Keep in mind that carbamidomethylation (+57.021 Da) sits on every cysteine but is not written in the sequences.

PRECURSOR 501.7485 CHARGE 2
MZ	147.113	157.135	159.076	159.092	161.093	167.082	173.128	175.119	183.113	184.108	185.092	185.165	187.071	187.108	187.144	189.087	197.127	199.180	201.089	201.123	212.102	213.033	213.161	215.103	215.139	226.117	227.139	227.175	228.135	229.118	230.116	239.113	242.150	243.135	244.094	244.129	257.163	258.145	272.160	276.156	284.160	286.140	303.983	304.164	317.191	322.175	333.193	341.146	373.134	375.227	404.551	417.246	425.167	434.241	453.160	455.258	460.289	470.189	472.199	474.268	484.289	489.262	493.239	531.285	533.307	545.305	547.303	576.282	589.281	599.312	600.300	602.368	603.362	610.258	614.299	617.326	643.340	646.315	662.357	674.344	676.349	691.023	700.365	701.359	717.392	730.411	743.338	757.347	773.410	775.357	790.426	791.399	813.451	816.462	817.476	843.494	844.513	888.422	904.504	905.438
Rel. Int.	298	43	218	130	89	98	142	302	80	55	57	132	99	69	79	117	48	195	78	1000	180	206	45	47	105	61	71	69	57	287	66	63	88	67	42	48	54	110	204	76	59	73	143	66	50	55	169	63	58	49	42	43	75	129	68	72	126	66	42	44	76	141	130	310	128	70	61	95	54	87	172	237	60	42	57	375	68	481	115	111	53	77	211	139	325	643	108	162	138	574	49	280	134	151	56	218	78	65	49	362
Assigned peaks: 147.113 = y1, 333.193 = y2, 434.241 = y3, 533.307 = y4, 662.357 = y5, 791.399 = y6, 905.438 = y7, 212.102 = b2, 341.146 = b3, 470.189 = b4, 453.160 = b4-NH3, 184.108 = a2, 493.239 = parent-NH3^2+, 159.092 = Imm-W
Candidate sequences:
1. PNEEVTWK, 99%
Precursor error: +0.6 ppm; Bond coverage: 7 of 7; Observed mass: 1001.482 Da; Order taken from the database: none

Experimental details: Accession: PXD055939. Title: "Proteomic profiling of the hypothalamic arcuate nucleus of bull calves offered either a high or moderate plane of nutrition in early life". The analysed material came from Bos taurus. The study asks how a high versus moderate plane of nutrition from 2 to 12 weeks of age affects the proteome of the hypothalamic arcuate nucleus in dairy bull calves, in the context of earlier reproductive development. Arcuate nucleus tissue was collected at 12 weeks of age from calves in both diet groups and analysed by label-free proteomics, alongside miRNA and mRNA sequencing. Sample conditions: material: hypothalamic arcuate nucleus. Protein digestion was performed with trypsin. Mass spectrometer: Q Exactive HF. Fragmentation method: HCD.